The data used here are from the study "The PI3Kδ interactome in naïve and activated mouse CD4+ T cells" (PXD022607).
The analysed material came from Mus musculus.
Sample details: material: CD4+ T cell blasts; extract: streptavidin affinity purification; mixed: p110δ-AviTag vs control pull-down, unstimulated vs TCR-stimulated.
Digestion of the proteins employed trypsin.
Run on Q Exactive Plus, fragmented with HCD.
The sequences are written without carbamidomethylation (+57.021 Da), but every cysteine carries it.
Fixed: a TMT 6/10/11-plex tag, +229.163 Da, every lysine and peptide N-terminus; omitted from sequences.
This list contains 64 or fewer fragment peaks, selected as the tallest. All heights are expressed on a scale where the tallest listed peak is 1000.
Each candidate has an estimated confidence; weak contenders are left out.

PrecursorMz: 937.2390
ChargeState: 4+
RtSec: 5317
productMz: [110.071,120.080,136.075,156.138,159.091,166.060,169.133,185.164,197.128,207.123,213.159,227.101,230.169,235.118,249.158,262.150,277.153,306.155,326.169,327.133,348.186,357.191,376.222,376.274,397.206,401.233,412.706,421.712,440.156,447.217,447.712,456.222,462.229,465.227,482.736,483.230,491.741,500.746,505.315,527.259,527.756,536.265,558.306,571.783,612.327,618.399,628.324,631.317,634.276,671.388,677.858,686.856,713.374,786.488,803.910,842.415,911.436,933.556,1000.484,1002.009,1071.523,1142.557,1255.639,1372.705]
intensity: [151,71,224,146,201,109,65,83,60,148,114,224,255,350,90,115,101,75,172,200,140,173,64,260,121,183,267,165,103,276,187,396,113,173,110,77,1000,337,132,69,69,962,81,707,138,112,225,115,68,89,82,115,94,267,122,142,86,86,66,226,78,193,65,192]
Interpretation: GNPNTESAAALVIYLPEVAPHPVY(+79.97)FPALEK - 0.99
Modified residues: phosphorylation on Y24
Mass error: -8.1 ppm
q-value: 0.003
Neutral mass: 3744.927 Da
Residues the ladder does not order: G1-N2, P3-N4, S7-A8, V12-L15, P16-A19, P20-H21, P22-Y24, P26-A27
Fragment matches: 110.07 -> immonium H, 120.08 -> immonium F, 136.08 -> immonium Y, 230.17 -> cleaved tag, 306.16 -> APH internal, 326.17 -> PEV internal, 376.22 -> VIY internal, 376.27 -> y1, 397.21 -> PEVA internal, 401.23 -> b2, 440.16 -> PVY(+79.97) internal, 505.32 -> y2, 612.33 -> b4, 618.40 -> y3, 631.32 -> PEVAPH internal, 686.86 -> y9 2+, 713.37 -> b5, 786.49 -> y5, 803.91 -> y11 2+, 842.42 -> b6, 911.44 -> b7-H2O, 933.56 -> y6, 1000.48 -> b8, 1002.01 -> y15 2+, 1071.52 -> b9, 1142.56 -> b10, 1255.64 -> b11, 1372.71 -> y9